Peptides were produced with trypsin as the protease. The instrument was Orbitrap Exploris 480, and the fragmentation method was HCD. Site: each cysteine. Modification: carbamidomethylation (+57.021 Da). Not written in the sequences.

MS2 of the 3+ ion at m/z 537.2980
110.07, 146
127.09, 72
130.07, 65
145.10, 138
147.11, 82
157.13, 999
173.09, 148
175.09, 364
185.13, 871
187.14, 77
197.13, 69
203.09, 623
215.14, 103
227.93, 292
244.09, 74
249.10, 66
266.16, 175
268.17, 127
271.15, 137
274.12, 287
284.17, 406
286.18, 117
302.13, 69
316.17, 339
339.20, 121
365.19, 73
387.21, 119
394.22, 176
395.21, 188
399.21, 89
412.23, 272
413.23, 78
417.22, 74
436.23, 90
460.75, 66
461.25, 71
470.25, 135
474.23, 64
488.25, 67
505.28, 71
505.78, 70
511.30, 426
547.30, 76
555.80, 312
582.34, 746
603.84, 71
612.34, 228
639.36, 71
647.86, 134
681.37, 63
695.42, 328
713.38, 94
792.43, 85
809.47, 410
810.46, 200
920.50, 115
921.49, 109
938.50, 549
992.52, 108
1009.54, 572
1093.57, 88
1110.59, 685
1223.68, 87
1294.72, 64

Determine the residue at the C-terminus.
Lysine, written K.

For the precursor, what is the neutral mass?
Take the m/z, subtract 1.00728, multiply what remains by 3, and you get 1608.872 Da.

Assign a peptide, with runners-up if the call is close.
LAMALTAENLAVQHK [firm, 99%]

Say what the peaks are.
110.07 H immonium | 145.10 int(TA-28) | 147.11 y_1 | 157.13 a_2 | 173.09 int(TA) | 175.09 int(AM-28) | 185.13 b_2 | 187.14 int(LT-28) | 197.13 int(LT-18) | 203.09 int(AM) | 215.14 int(LT) | 244.09 int(EN) | 266.16 y_2-18 | 268.17 int(ALT-18) | 274.12 int(AMA) | 284.17 y_2 | 286.18 int(ALT) | 302.13 int(TAE) | 316.17 b_3 | 365.19 int(VQH) | 387.21 b_4 | 394.22 y_3-18 | 395.21 y_3-17 | 412.23 y_3 | 417.22 int(MALT) | 436.23 int(AVQH) | 460.75 y_8-18(2+) | 461.25 y_8-17(2+) | 505.28 y_9(2+) | 511.30 y_4 | 555.80 y_10(2+) | 582.34 y_5 | 603.84 y_11-17(2+) | 612.34 y_11(2+) | 639.36 y_12-17(2+) | 647.86 y_12(2+) | 695.42 y_6 | 713.38 y_13(2+) | 792.43 y_7-17 | 809.47 y_7 | 920.50 y_8-18 | 921.49 y_8-17 | 938.50 y_8 | 992.52 y_9-17 | 1009.54 y_9 | 1093.57 y_10-17 | 1110.59 y_10 | 1223.68 y_11 | 1294.72 y_12

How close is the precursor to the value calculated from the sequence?
The theoretical m/z is 537.2959, which gives an error of +4.0 ppm.

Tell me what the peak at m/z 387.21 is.
Peak m/z 387.21 -> b_4: the first 4 residues (LAMA), charge 1+.

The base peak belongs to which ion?
m/z: 157.13 | Ion: a_2 | Description: the first 2 residues (LA), charge 1+, minus CO

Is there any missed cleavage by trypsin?
None present.